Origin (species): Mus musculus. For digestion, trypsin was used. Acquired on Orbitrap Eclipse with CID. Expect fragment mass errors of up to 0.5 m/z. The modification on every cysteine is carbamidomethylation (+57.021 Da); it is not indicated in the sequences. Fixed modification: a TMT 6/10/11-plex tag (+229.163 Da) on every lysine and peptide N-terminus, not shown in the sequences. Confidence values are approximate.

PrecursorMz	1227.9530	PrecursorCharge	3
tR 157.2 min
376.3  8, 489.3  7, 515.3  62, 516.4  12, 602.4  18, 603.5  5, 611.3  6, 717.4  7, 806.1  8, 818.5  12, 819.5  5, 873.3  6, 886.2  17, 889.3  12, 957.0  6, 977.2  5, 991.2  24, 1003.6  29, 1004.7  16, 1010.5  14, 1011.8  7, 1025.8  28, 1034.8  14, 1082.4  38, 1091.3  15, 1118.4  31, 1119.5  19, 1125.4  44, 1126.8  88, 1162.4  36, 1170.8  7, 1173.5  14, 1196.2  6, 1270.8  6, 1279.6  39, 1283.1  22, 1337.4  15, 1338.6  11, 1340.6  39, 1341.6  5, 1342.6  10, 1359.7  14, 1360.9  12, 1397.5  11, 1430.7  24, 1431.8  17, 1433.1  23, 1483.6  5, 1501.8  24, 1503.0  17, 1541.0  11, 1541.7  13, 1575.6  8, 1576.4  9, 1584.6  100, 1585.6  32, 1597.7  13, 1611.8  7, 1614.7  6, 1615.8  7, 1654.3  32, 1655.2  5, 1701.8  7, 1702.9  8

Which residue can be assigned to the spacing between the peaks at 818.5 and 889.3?
Difference 70.8, in line with alanine (A) (residue mass 71.0).

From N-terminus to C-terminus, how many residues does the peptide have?
The peptide has 30 residues.

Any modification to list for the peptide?
No, there is none to report.

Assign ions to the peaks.
376.3  y1
489.3  y2
515.3  b3
516.4  b3 isotope
602.4  y3
603.5  y3 isotope
717.4  y4
806.1  b13(2+)
818.5  y5
819.5  y5 isotope
873.3  b6
886.2  b14(2+)
889.3  y6
957.0  y16(2+)
991.2  b16(2+)
1003.6  y7
1004.7  y7 isotope
1010.5  b7
1025.8  b17-H2O(2+) or b17-NH3(2+)
1034.8  b17(2+)
1082.4  b18-H2O(2+) or b18-NH3(2+)
1091.3  b18(2+)
1118.4  y8
1119.5  y8 isotope
1125.4  b8
1126.8  b19(2+)
1162.4  b20(2+)
1173.5  y20(2+)
1279.6  y22(2+)
1283.1  b22(2+)
1337.4  b10
1338.6  b10 isotope
1340.6  b23(2+)
1342.6  y10-NH3
1359.7  y10
1360.9  y10 isotope
1397.5  b24(2+)
1430.7  y11
1431.8  y11 isotope
1433.1  b25(2+)
1501.8  y12
1541.0  b27(2+)
1584.6  y27(2+)
1597.7  b28(2+) or y13-NH3
1614.7  y13
1701.8  y14
1702.9  y14 isotope

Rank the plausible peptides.
GLDPNFHDPDSGECPLSLAAQLDNATDLLK [0.99]

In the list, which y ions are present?
y1, y2, y3, y4, y5, y6, y7, y8, y10, y11, y12, y13, y14, y16, y20, y22 and y27.

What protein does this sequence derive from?
SH3 and multiple ankyrin repeat domains protein 3 (Shank3, Q4ACU6), residues 138 to 167.

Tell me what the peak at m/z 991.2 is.
Peak at m/z 991.2, assigned b16(2+): the first 16 residues (GLDPNFHDPDSGECPL), charge 2+.